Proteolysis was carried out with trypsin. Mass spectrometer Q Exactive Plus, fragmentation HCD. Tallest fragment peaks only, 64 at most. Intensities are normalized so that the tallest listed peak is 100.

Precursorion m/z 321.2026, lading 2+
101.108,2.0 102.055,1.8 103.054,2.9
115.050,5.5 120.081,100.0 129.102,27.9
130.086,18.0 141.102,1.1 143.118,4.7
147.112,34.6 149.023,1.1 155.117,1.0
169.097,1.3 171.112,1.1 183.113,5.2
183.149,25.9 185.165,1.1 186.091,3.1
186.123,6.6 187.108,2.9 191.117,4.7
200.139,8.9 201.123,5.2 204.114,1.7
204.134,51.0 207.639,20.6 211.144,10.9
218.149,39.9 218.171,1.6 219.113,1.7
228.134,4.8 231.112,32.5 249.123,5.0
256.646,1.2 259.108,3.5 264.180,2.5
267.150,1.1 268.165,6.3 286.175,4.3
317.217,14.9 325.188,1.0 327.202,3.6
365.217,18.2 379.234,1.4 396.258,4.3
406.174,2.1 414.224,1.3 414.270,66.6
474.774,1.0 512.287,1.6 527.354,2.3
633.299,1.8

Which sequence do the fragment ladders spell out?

Since the precursor at m/z 321.2026 has charge 2+, its neutral mass is 640.391 Da.

The y ladder begins at 19.018 (water plus a proton) and is read from the C-terminus:
y1 147.112: +128.094 = K
y2 204.134: +57.022 = G
y3 317.217: +113.083 = L/I
y4 414.270: +97.053 = P
y5 527.354: +113.084 = L/I
MH+ - last y ion: 114.04 = maybe N, or G + G

b series (read from the N-terminus; start 1.007, a proton):
b ion 115.050: +114.043 = maybe N, or G + G
b ion 228.134: +113.084 = L/I
b ion 325.188: +97.054 = P
Step from the final b ion to the whole peptide (MH+ - H2O): 298.20 = a gap, left open

Sequence with mass gaps: <gap 114.043>LPLGK. L = Leu or Ile.

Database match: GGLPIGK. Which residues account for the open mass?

114.043 = GG (calculated 114.043)
Whole peptide: calculated 640.391 Da, measured 640.391.

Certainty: 0.98
Fragment annotation: 101.108 immonium K, 115.050 b2, 129.102 y1-H2O, 130.086 y1-NH3, 143.118 int. GL-CO, 147.112 y1, 171.112 int. GL, 183.149 int. LP-CO, 186.123 y2-H2O, 187.108 y2-NH3, 200.139 a3, 204.134 y2, 207.639 y4 2+, 211.144 int. LP, 228.134 b3, 264.180 y5 2+, 268.165 int. GLP, 317.217 y3, 325.188 b4, 396.258 y4-H2O, 414.270 y4, 527.354 y5